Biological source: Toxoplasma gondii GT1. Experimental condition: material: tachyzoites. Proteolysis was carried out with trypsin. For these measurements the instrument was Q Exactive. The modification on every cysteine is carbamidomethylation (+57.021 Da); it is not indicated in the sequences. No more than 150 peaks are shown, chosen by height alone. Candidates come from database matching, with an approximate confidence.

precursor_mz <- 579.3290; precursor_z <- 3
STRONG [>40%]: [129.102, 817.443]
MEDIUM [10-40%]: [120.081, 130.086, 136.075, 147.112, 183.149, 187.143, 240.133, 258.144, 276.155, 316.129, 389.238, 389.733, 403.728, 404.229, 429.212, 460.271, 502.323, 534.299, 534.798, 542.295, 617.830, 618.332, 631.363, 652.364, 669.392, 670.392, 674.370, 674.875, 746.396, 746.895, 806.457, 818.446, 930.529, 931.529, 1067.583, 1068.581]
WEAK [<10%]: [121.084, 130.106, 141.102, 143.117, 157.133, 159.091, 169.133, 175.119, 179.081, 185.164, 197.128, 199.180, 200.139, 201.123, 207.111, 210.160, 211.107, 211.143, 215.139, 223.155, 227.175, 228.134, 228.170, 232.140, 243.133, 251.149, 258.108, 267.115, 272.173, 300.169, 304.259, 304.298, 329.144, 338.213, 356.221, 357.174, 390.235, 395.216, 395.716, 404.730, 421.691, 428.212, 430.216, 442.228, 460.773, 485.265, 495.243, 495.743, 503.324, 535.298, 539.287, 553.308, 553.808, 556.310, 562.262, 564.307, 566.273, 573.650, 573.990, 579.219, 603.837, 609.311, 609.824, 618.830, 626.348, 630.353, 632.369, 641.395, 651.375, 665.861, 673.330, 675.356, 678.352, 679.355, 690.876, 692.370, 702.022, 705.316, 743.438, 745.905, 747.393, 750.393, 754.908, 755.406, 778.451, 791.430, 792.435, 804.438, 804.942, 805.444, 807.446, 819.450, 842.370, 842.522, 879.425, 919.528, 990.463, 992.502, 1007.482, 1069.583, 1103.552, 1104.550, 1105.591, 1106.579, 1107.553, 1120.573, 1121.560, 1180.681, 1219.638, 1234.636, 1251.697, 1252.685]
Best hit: KVQEAIHLWELLEK (confident, 99%)
Calculated monoisotopic mass: 1734.9669 Da
Explained intensity: 75%
Protein match: Eukaryotic translation initiation factor 3 subunit K (TGGT1_262040, S7UXN8)
Organism: Toxoplasma gondii
Observed mass: 1734.965 Da
Annotation: 147.112 [y1] | 276.155 [y2] | 389.238 [y3] | 502.323 [y4] | 631.363 [y5] | 817.443 [y6] | 930.529 [y7] | 1067.583 [y8] | 534.299 [y8++] | 1180.681 [y9] | 1251.697 [y10] | 626.348 [y10++] | 690.876 [y11++] | 754.908 [y12++] | 804.438 [y13++] | 228.170 [b2] | 485.265 [b4] | 556.310 [b5] | 669.392 [b6] | 806.457 [b7] | 403.728 [b7++] | 919.528 [b8] | 460.271 [b8++] | 553.308 [b9++] | 1234.636 [b10] | 617.830 [b10++] | 674.370 [b11++] | 129.102 [y1-H2O] | 130.086 [y1-NH3] | 258.144 [y2-H2O] | 745.905 [y12-H2O++] | 746.396 [y12-NH3++] | 210.160 [b2-H2O] | 211.143 [b2-NH3] | 338.213 [b3-H2O] | 539.287 [b5-NH3] | 651.375 [b6-H2O] | 652.364 [b6-NH3] | 395.216 [b7-NH3++] | 609.311 [b10-NH3++] | 665.861 [b11-NH3++] | 641.395 [a6] | 778.451 [a7] | 573.650 [parent-NH3+++] | 199.180 [internal LL-CO] | 200.139 [internal VQ-CO] | 215.139 [internal EL-CO] | 223.155 [internal IH-CO] | 227.175 [internal LL] | 228.134 [internal VQ] | 243.133 [internal EL] | 251.149 [internal IH] | 258.108 [internal QE] | 272.173 [internal LW-CO] | 300.169 [internal LW] | 316.129 [internal WE] | 329.144 [internal QEA] | 357.174 [internal VQE] | 428.212 [internal VQEA] | 429.212 [internal LWE] | 442.228 [internal QEAI] | 542.295 [internal LWEL] | 566.273 [internal HLWE] | 159.091 [Imm-W] | 130.106 [y1-H2O isotope] | 395.716 [b7-NH3++ isotope] | 404.229 [b7++ isotope] | 404.730 [b7++ 2nd isotope] | 430.216 [internal LWE isotope] | 460.773 [b8++ isotope] | 503.324 [y4 isotope] | 534.798 [y8++ isotope] | 535.298 [y8++ 2nd isotope] | 553.808 [b9++ isotope] | 573.990 [parent-NH3+++ isotope] | 618.332 [b10++ isotope] | 618.830 [b10++ 2nd isotope] | 632.369 [y5 isotope] | 670.392 [b6 isotope] | 674.875 [b11++ isotope] | 746.895 [y12-NH3++ isotope] | 747.393 [y12-NH3++ 2nd isotope] | 755.406 [y12++ isotope] | 804.942 [y13++ isotope] | 805.444 [y13++ 2nd isotope] | 818.446 [y6 isotope] | 819.450 [y6 2nd isotope] | 931.529 [y7 isotope] | 1068.581 [y8 isotope] | 1069.583 [y8 2nd isotope]